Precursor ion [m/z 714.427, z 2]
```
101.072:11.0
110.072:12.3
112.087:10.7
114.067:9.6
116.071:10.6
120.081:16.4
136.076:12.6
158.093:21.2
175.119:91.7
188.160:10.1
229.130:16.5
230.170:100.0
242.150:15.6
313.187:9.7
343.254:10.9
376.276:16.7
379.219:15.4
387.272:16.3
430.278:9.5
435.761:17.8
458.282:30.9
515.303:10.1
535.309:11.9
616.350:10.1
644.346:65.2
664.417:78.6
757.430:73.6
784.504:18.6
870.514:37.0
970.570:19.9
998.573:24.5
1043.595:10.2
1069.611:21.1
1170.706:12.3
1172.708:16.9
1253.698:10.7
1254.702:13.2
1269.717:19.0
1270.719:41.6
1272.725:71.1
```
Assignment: (tmt)-K(succ)GELLQALAR (strong)
Formula: C60[13C]4H111N16[15N]O19
Matched intensity: 61%
From protein: Tripartite motif-containing protein 54 (Trim54, Q9ERP3)
Location: 228-237
Organism: Mus musculus
Residues the ladder does not order: L8-A9
Annotation: {"230.17": "intact tag", "175.12": "y1", "757.43": "b4", "644.35": "b3", "870.51": "b5", "458.28": "b1", "998.57": "b6", "158.09": "y1-17", "1069.61": "b7", "970.57": "y9", "784.50": "y7", "435.76": "b5^2", "229.13": "y2-17", "242.15": "LQ internal", "535.31": "b7^2", "101.07": "Q immonium", "112.09": "R-17 immonium", "515.30": "b2", "616.35": "a3", "313.19": "LQA internal", "430.28": "y4"}

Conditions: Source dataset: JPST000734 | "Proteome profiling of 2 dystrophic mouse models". Sample species: Mus musculus. Sample details: strain: C57BL/6 background; material: tibialis anterior muscle; health: mixed: healthy and Duchenne muscular dystrophy models; time: 16 weeks of age; multiplexed genotypes: wild type, mdx, mdx52 (3 mice each); fraction: IEF fraction 49. Digestion: trypsin. Instrument used: Q Exactive. Fragmentation used: HCD.